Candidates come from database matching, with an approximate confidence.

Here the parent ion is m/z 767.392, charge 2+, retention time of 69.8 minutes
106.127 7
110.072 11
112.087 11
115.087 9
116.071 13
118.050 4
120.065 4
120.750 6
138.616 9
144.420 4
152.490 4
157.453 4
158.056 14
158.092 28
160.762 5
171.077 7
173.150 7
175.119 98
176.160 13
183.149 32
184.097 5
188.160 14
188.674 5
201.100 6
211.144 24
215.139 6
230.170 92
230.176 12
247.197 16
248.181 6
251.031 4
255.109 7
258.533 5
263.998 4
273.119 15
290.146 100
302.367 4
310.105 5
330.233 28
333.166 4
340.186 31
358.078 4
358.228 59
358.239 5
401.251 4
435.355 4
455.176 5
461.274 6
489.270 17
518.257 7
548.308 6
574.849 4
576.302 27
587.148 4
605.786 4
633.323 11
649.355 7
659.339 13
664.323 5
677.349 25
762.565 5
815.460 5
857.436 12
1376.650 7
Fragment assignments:
175.119,y1
290.146,y2
518.257,y4
857.436,y7
358.228,b1
489.270,b2
576.302,b3
677.349,b4
158.092,y1-NH3
273.119,y2-NH3
659.339,b4-H2O
330.233,a1
461.274,a2
548.308,a3
649.355,a4
183.149,internal-PI-CO
211.144,internal-PI
340.186,internal-PIE
112.087,R-NH3 immonium
230.170,whole tag
Rank 1: (+229.16)-QMSTPIELDDR (99%)
Formula: C61[13C]4H109N16[15N]O23S
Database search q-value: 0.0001
From protein: T-complex protein 1 subunit delta (CCT4, Q9VK69)
Organism: Drosophila melanogaster
Measured neutral mass: 1532.769 Da

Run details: Species sampled: Drosophila melanogaster. The sample: material: whole embryos; time: 3-5 h after egg laying (post-MZT); extract: iPOND streptavidin pull-down of EdU-labelled nascent chromatin; multiplexed conditions: EdU pulse and thymidine chase replicates. The proteins were cleaved with trypsin. The fragmentation method was HCD.